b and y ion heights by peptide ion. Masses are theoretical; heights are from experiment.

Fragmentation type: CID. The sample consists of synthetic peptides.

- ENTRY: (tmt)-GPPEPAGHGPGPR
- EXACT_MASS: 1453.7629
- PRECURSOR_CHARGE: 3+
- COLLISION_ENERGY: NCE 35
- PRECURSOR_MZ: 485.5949
#mass/charge  Relative intensity (%)  Annotation
423.222  100  y9²⁺
610.340  69  b4
584.797  16  y12²⁺
677.348  15  y7
426.246  14  y4
515.269  14  b9²⁺
310.667  11  y6²⁺
835.451  11  b7
845.438  10  y9
384.244  8  b2
287.192  7  b1
620.326  7  y6
339.178  6  y7²⁺
748.385  6  y8
778.430  6  b6
374.696  3  y8²⁺
592.307  2  b11²⁺
272.172  1  y2
329.193  1  y3
END

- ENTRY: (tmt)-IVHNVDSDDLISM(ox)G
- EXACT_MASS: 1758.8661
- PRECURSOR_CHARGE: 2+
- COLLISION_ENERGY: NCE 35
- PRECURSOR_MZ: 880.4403
#mass/charge  Relative intensity (%)  Annotation
669.349  100  b10²⁺
612.807  85  b9²⁺
725.891  46  b11²⁺
1450.774  36  b11
769.407  22  b12²⁺
1337.690  17  b10
842.924  14  b13²⁺
792.493  13  b5
907.520  13  b6
1224.606  12  b9
310.107  9  y3
1109.579  8  b8
579.382  6  b3
693.424  5  b4
442.323  4  b2
853.361  4  y8
423.191  3  y4
555.293  3  b8²⁺
343.254  2  b1
497.780  2  b7²⁺
536.275  2  y5
651.302  2  y6
659.783  2  y12²⁺
968.388  2  y9
994.552  2  b7
1318.558  2  y12
1537.806  2  b12
1181.499  1  y11
END

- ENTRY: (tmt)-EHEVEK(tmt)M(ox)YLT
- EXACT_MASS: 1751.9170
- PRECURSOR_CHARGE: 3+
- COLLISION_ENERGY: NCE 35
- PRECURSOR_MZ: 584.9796
#mass/charge  Relative intensity (%)  Annotation
605.845  100  b6²⁺
760.895  100  b8²⁺
679.363  89  b7²⁺
362.695  67  b4²⁺
313.161  44  b3²⁺
427.216  44  b5²⁺
496.272  33  b2
817.437  33  b9²⁺
515.278  22  y6²⁺
543.248  22  y4
625.314  22  b3
1029.549  22  y6
248.639  11  b2²⁺
900.506  11  y5
END

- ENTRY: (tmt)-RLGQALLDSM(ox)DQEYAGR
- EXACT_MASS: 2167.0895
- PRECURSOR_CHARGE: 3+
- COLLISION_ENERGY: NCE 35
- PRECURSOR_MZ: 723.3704
#mass/charge  Relative intensity (%)  Annotation
548.837  100  b8²⁺
1072.436  26  y9
851.935  17  b13²⁺
434.782  13  b6²⁺
466.241  13  y4
838.369  13  y7
491.324  9  b7²⁺
592.353  9  b9²⁺
933.467  9  b14²⁺
378.240  4  b5²⁺
650.777  4  y11²⁺
665.871  4  b10²⁺
968.985  4  b15²⁺
997.496  4  b16²⁺
1096.668  4  b8
1187.463  4  y10
END

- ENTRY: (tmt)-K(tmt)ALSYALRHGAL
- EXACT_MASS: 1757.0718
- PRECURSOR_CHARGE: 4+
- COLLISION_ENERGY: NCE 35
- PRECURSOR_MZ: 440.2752
#mass/charge  Relative intensity (%)  Annotation
543.000  100  b11³⁺
519.321  46  b10³⁺
500.313  13  b9³⁺
454.627  10  b8³⁺
429.794  9  b4²⁺
546.845  8  b6²⁺
511.326  6  b5²⁺
553.320  3  y5
132.102  2  y1
386.278  2  b3²⁺
397.219  2  y4
494.272  2  y9²⁺
603.387  2  b7²⁺
666.405  2  y6
681.437  2  b8²⁺
333.706  1  y6²⁺
369.224  1  y7²⁺
737.442  1  y7
END

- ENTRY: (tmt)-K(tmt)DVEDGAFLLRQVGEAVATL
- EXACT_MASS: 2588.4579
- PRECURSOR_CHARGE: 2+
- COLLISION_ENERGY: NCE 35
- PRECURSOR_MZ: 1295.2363
#mass/charge  Relative intensity (%)  Annotation
1045.593  100  b5
1544.880  75  y15
1058.594  29  b15²⁺
1143.646  28  b17²⁺
702.455  26  b2
1179.165  26  b18²⁺
1094.112  23  b16²⁺
1229.689  17  b19²⁺
1888.017  13  y18
930.566  10  b4
587.428  8  b1
965.562  7  b13²⁺
1546.888  7  b10
916.028  6  b12²⁺
1043.584  6  y10
1173.652  6  b7
1156.668  5  y11
1659.906  5  y16
851.998  4  b11²⁺
1269.753  4  y12
801.523  3  b3
660.356  2  y7
773.948  2  b10²⁺
887.483  2  y9
994.073  2  b14²⁺
1002.026  2  y19²⁺
1320.720  2  b8
1416.821  2  y13
1433.804  2  b9
1487.858  2  y14
1788.949  2  y17
1102.615  1  b6
1702.989  1  b11
1930.116  1  b13
END

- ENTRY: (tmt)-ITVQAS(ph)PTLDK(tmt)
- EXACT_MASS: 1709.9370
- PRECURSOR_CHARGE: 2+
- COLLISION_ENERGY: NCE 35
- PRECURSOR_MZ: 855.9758
#mass/charge  Relative intensity (%)  Annotation
802.487  100  y5
376.276  48  y1
742.466  26  b5
671.429  21  b4
1335.676  20  b10
343.254  13  b1
543.370  13  b3
491.303  10  y2
444.302  9  b2
604.387  7  y3
1040.523  7  y7
969.486  6  y6
1368.697  6  y10
1220.649  4  b9
684.852  3  y10²⁺
1267.650  3  y9
705.434  1  y4
909.464  1  b6
1168.581  1  y8
END

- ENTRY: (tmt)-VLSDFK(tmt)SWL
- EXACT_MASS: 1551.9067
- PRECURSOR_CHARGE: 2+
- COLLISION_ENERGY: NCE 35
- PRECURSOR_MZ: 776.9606
#mass/charge  Relative intensity (%)  Annotation
644.382  100  b4
909.540  93  y5
1224.683  52  y8
711.413  51  b8²⁺
574.858  47  b6²⁺
618.374  46  b7²⁺
1111.599  35  y7
329.239  32  b1
442.323  21  b2
762.471  13  y4
1024.567  13  y6
529.355  11  b3
791.450  5  b5
612.845  3  y8²⁺
1148.708  2  b6
1235.740  1  b7
END

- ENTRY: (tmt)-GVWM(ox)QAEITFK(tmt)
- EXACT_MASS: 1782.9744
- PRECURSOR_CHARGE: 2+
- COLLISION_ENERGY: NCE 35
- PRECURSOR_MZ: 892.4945
#mass/charge  Relative intensity (%)  Annotation
624.392  100  y3
737.476  76  y4
1047.513  60  b7
386.260  53  b2
937.556  53  y6
572.339  49  b3
376.276  48  y1
523.344  48  y2
866.518  42  y5
1160.597  39  b8
1065.614  37  y7
1398.729  23  y9
847.433  21  b5
1261.645  20  b9
719.375  19  b4
918.471  18  b6
287.192  17  b1
1212.650  17  y8
1408.713  9  b10
749.402  4  y10²⁺
699.868  3  y9²⁺
606.828  2  y8²⁺
1497.797  2  y10
END

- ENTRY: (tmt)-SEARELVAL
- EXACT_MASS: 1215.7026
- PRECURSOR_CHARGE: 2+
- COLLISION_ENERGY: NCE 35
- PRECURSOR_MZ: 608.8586
#mass/charge  Relative intensity (%)  Annotation
543.311  100  b8²⁺
507.793  75  b7²⁺
771.472  72  y7
446.245  48  b2
458.258  45  b6²⁺
401.716  28  b5²⁺
517.282  17  b3
337.195  15  b4²⁺
1014.578  14  b7
900.515  12  y8
915.510  8  b6
317.202  6  b1
203.139  5  y2
1085.615  5  b8
700.435  4  y6
544.334  3  y5
673.383  3  b4
450.761  2  y8²⁺
802.426  2  b5
END

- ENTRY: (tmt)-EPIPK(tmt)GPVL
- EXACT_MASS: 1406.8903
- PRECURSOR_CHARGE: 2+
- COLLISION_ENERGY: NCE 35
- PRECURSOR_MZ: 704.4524
#mass/charge  Relative intensity (%)  Annotation
638.905  100  b8²⁺
1049.692  93  y8
839.555  86  y6
359.213  61  b1
569.350  39  b3
540.845  30  b6²⁺
512.334  23  b5²⁺
420.281  13  y6²⁺
525.350  9  y8²⁺
456.266  7  b2
589.371  7  b7²⁺
666.402  5  b4
742.502  4  y5
1080.682  4  b6
231.170  2  y2
952.639  2  y7
1023.660  2  b5
1177.734  1  b7
END

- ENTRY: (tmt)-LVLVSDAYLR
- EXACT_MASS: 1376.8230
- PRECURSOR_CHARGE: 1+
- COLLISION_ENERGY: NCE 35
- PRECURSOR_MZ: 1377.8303
#mass/charge  Relative intensity (%)  Annotation
856.534  100  b6
1090.635  90  b8
522.303  82  y4
927.571  75  b7
1203.719  56  b9
654.475  44  b4
555.407  42  b3
442.323  25  b2
741.507  14  b5
936.515  5  y8
637.330  4  y5
823.431  4  y7
724.362  3  y6
1035.583  3  y9
END

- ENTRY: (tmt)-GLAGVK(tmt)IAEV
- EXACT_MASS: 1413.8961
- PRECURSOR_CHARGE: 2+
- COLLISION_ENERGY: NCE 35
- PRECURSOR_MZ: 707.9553
#mass/charge  Relative intensity (%)  Annotation
649.416  100  b9²⁺
584.895  54  b8²⁺
549.376  41  b7²⁺
492.834  37  b6²⁺
944.598  13  y7
1015.635  13  y8
400.276  11  b2
788.508  11  y5
471.313  9  b3
627.403  9  b5
287.192  6  b1
528.334  6  b4
887.576  3  y6
1128.719  3  y9
984.661  1  b6
END